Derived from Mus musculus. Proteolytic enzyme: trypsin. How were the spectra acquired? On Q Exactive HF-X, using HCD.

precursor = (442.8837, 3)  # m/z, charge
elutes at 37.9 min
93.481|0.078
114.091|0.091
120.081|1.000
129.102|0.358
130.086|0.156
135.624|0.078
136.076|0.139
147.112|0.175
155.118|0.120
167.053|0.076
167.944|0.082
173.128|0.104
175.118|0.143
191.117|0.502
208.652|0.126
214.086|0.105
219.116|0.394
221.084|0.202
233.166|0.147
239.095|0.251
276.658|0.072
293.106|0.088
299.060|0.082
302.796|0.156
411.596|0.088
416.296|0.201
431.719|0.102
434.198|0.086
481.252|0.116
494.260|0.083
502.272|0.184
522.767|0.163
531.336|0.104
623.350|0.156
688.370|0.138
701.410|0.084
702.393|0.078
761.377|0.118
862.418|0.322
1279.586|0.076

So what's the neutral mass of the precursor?
A neutral mass of 1325.629 Da follows from (m/z − 1.00728) × 3.

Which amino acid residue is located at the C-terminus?
Lysine, symbol K.

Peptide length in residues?
It has 11 residues.

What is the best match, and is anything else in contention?
AFM[Oxidation]VTDDDIRK, probability 0.99

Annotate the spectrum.
y1 147.112
y3 416.296
y3++ 208.652
y6 761.377
y7 862.418
y7++ 431.719
y8++ 481.252
b2 219.116
y1-H2O 129.102
y1-NH3 130.086
a2 191.117
imm. F 120.081

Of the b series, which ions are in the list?
b2.

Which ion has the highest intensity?
The peak at m/z 120.081 is imm. F: the immonium ion of phenylalanine.

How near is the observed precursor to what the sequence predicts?
Since the calculated m/z is 442.8835, the error works out to +0.5 ppm.

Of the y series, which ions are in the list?
y1, y3, y6, y7 and y8.